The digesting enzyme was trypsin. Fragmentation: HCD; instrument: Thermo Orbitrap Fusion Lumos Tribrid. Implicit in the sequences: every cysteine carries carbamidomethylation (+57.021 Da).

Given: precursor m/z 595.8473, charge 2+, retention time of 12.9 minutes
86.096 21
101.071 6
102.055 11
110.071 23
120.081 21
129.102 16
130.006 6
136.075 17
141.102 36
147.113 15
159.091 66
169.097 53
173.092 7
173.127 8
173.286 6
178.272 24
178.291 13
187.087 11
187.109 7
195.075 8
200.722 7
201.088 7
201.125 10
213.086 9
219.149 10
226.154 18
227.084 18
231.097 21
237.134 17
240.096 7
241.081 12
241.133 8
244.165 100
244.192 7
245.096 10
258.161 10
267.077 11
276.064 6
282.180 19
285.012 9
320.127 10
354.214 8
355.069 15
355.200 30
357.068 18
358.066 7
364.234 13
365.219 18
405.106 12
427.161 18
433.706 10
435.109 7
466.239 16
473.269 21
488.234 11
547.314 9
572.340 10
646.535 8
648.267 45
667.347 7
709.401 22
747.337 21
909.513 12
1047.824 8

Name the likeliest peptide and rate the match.
PALTVHVTQPK
ID confidence: 99%

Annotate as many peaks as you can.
[(86.096, "imm L/I"), (101.071, "imm Q"), (110.071, "imm H"), (129.102, "y1-H2O+"), (141.102, "a2+"), (147.113, "y1+"), (169.097, "b2+"), (226.154, "y2-H2O+"), (244.165, "y2+"), (282.180, "b3+"), (354.214, "y3-H2O+"), (355.200, "y6++"), (365.219, "b4-H2O+"), (466.239, "int. HVTQ"), (473.269, "y4+"), (547.314, "y10++"), (572.340, "y5+"), (709.401, "y6+"), (909.513, "y8+")]

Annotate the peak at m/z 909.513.
The peak at m/z 909.513 is y8+: the last 8 residues (TVHVTQPK), charge 1+.

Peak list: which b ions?
b2 and b3.